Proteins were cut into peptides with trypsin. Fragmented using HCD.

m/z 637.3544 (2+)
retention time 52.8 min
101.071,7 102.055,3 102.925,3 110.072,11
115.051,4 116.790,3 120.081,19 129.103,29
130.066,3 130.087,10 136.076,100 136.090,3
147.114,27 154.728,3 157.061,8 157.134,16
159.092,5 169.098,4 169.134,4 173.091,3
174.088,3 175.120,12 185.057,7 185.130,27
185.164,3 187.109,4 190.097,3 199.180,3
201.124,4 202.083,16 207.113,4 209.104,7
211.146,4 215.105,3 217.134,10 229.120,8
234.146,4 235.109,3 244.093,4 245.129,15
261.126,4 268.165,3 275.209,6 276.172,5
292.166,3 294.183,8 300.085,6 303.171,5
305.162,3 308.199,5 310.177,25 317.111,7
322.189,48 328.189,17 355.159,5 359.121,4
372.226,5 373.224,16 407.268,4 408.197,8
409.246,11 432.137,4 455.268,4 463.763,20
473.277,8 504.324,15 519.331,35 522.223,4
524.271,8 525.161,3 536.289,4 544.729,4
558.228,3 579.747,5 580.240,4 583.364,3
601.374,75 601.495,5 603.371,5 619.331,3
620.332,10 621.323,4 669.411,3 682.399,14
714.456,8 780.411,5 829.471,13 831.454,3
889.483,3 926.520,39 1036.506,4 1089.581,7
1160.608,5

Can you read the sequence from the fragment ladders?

The precursor ion at m/z 637.3544 carries charge 2+, so its neutral mass is 1272.694 Da.

The y ions, taken from the C-terminus, build up from water plus a proton (19.018):
y1 147.114: +128.096 = K
y2 275.209: +128.095 = K
y4 519.331: +244.122 = possibly F + P, or L/I + M
y5 682.399: +163.068 = Y
y6 829.471: +147.072 = F
y7 926.520: +97.049 = P
y8 1089.581: +163.061 = Y
y9 1160.608: +71.027 = A
MH+ - last y ion: 113.09 = L/I

These singly charged ions give only part of the sequence: LAYPFY[gap 244.122]KK. Any L could be I.

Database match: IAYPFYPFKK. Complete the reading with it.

PF weighs 244.121, for the gap of 244.122.
Total: 1272.691 Da calculated, 1272.694 Da from the precursor.

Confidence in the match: confident, 99%
Assigned peaks:
ion	m/z
imm(F)	120.081
y1-H2O+	129.103
y1-NH3+	130.087
imm(Y)	136.076
y1+	147.114
a2+	157.134
b2+	185.130
y2+	275.209
internal PFK	373.224
internal YPF	408.197
y7++	463.763
y4+	519.331
internal YPFK	536.289
y5+	682.399
internal PFYPFK	780.411
y6+	829.471
y7+	926.520
y8+	1089.581
y9+	1160.608
Likely also present: SNDDQIPPLFK/2 at m/z 637.33, with b2+ 202.083, y2+ 294.183, b3+ 317.111, y3+ 407.268, b4+ 432.137, y4+ 504.324, y5+ 601.374, y6+ 714.456